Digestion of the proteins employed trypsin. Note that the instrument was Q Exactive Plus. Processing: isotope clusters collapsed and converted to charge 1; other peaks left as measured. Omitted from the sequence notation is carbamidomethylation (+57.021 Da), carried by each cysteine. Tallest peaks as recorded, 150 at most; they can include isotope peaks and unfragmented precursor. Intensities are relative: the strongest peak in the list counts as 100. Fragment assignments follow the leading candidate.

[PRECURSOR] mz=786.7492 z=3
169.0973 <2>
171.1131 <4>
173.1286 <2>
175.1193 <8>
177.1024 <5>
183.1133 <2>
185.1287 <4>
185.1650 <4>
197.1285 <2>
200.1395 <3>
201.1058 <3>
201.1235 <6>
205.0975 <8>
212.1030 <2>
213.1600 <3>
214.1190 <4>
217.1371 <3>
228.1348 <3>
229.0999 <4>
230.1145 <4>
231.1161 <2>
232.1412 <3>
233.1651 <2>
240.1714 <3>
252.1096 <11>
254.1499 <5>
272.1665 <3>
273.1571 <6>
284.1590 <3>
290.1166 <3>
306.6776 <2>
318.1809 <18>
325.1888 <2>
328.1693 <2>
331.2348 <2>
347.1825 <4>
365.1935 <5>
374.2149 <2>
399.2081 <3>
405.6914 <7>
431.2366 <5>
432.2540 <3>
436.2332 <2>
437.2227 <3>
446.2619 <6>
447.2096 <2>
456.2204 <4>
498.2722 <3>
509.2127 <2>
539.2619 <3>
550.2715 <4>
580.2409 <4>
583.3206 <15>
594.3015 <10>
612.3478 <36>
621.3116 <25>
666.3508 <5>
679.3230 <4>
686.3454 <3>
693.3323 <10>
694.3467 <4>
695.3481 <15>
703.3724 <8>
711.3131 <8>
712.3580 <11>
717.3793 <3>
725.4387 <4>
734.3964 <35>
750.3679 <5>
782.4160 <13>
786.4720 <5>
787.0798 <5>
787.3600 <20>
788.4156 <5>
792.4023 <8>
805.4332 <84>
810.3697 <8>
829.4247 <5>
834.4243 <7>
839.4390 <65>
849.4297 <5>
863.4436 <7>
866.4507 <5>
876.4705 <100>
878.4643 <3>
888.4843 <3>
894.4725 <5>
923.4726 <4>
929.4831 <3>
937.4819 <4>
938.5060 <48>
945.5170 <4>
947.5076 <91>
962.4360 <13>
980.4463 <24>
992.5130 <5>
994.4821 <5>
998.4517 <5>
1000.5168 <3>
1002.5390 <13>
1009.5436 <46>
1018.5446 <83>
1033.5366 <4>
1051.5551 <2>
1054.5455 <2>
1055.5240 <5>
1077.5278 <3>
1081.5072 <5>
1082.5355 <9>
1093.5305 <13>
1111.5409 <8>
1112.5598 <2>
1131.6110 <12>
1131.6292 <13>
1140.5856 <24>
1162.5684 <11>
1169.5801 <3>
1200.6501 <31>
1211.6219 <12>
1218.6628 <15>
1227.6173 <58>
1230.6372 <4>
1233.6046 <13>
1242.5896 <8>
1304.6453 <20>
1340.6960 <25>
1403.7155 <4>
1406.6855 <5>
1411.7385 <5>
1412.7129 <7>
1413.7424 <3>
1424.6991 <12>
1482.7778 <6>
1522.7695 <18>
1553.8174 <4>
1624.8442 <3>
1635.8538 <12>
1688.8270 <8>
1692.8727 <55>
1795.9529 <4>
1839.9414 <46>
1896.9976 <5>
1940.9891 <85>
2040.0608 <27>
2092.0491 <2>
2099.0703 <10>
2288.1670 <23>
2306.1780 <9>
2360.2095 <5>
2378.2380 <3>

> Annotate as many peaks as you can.
y3 at 331.2348, y4 at 446.2619, y5 at 583.3206, y7 at 782.4160, y8 at 839.4390, y9 at 938.5060, y10 at 1009.5436, y11 at 1140.5856, y12 at 1227.6173, y13 at 1340.6960, y14 at 1411.7385, y15 at 1482.7778, y16 at 1553.8174, y17 at 1624.8442, b2 at 252.1096, b3 at 365.1935, b4 at 436.2332, b5 at 550.2715, b6 at 621.3116, b7 at 734.3964, b8 at 805.4332, b9 at 876.4705, b10 at 947.5076, b11 at 1018.5446, b12 at 1131.6292, b13 at 1218.6628, y6-17 at 694.3467, y10-17 at 992.5130, b3-18 at 347.1825, b13-18 at 1200.6501, b14-18^2 at 666.3508, b15-17 at 1403.7155, internal-AV at 171.1131, internal-LS-28 at 173.1286, internal-LS-18 at 183.1133, internal-IA at 185.1287, internal-NI-28 at 200.1395, internal-LS at 201.1235, internal-AAA at 214.1190, internal-NI at 228.1348, internal-SMA at 290.1166

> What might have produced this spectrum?
1. HNIANALAAAALSMAVGAQHDAIK	almost certain, 99%

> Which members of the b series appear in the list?
b2, b3, b4, b5, b6, b7, b8, b9, b10, b11, b12 and b13.

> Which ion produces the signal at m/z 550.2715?
At m/z 550.2715: b5, corresponding to the first 5 residues (HNIAN), charge 1+.

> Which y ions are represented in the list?
y3, y4, y5, y7, y8, y9, y10, y11, y12, y13, y14, y15, y16 and y17.

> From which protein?
UDP-N-acetylmuramoyl-tripeptide--D-alanyl-D-alanine ligase (murF, A0A7H8U9D9), residues 281 to 304.